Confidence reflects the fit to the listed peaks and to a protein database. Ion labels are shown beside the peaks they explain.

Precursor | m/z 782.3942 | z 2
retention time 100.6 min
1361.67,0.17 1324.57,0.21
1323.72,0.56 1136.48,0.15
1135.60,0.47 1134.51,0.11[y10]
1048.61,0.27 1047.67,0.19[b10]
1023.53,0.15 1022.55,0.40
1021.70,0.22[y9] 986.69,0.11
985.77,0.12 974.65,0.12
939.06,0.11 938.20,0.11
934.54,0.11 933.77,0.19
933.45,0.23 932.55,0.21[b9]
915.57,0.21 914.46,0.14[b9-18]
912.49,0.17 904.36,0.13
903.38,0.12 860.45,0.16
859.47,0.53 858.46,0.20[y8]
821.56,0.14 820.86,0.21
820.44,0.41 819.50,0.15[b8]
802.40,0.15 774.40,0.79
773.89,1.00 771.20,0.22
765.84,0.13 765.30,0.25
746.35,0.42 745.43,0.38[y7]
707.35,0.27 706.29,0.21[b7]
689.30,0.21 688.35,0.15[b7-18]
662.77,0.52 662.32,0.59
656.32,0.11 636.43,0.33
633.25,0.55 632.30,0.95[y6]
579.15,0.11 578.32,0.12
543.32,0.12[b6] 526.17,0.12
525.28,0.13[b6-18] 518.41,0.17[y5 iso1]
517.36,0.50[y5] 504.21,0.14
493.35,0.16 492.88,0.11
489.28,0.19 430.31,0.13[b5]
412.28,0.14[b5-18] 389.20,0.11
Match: SADGVLYLIDPSEGK (0.90)
Theoretical neutral mass: 1562.7828 Da
Precursor error: -5.7 ppm
Bond coverage: 6 of 14
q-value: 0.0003
Measured neutral mass: 1562.774 Da
Order taken from the database: S1-V5, P11-K15

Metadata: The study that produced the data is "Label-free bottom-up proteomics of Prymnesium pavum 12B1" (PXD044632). organism=Prymnesium parvum. Sample conditions: strain: 12B1; material: lyophilized cell pellet; extract: tryptic peptides (urea/SDS lysate). The protein sample was treated with trypsin for digestion. How were the spectra acquired? On Orbitrap Fusion, using CID. Fragment m/z values are accurate only to about 0.5.